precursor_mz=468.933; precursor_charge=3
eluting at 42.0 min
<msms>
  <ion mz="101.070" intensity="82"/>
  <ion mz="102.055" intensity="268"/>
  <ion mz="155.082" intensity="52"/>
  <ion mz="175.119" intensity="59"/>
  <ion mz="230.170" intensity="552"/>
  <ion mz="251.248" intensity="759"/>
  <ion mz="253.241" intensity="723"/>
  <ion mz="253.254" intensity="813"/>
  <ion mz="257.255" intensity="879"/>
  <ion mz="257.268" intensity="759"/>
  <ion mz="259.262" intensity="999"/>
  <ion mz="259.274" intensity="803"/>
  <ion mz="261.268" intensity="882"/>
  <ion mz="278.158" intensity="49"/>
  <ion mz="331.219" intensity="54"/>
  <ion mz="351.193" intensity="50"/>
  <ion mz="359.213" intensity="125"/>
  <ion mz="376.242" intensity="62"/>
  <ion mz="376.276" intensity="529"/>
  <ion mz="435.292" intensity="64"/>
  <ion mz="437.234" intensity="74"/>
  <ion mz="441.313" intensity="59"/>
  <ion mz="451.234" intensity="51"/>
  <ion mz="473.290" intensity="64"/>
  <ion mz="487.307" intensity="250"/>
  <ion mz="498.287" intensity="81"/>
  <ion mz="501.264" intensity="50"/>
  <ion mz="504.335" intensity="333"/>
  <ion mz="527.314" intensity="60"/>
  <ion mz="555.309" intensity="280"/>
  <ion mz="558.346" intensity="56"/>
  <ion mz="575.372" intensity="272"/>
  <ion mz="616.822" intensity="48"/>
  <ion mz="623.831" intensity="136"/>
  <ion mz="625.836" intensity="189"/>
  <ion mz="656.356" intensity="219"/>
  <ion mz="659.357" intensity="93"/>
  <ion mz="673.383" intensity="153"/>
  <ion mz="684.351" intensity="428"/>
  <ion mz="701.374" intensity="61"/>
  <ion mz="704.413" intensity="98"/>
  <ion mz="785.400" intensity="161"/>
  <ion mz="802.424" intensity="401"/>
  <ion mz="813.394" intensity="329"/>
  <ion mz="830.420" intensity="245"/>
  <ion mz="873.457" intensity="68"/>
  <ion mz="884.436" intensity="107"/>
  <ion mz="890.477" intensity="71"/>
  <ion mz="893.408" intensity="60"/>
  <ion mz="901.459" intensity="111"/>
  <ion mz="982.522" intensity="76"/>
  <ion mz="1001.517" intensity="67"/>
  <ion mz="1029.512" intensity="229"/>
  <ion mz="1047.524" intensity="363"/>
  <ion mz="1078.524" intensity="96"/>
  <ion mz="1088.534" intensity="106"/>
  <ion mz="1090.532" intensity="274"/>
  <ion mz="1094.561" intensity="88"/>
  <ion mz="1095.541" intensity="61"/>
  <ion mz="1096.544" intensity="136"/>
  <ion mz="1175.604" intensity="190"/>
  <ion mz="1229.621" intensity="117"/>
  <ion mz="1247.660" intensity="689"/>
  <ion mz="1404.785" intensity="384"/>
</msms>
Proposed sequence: (+229.16)-ERGEEAQK(+229.16) (confidence 99%)
Molecular formula: C53[13C]8H103N15[15N]2O20; Bond coverage: 6 of 7; Species: Mytilus galloprovincialis
Peak identities:
101.070	immonium Q
102.055	immonium E
230.170	intact tag
278.158	b3-17(2+)
331.219	a1
351.193	b4(2+)
359.213	b1
376.276	y1
437.234	y6-17(2+)
451.234	b6(2+)
487.307	y2-17
498.287	b2-17
504.335	y2
555.309	b3-17
558.346	y3-17
575.372	y3
673.383	a4
684.351	b4-17
701.374	b4
704.413	y4
802.424	a5
813.394	b5-17
830.420	b5
873.457	y6-17
884.436	b6-17
890.477	y6
901.459	b6
1001.517	a7
1029.512	b7
1404.785	prec

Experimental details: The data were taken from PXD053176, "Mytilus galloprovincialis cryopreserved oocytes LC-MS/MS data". Material from Mytilus galloprovincialis was analysed. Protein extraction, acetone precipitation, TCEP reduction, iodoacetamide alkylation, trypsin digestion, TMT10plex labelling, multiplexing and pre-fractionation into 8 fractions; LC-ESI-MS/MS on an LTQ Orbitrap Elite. Sample conditions: material: oocytes; multiplexed conditions: seawater control, DMSO 1.5 M, ethylene glycol 1.5 M, each cryoprotectant with flash freezing or monitored slow freezing; fraction: 1. The peptides result from digestion with trypsin. MS/MS acquired on LTQ Orbitrap Elite.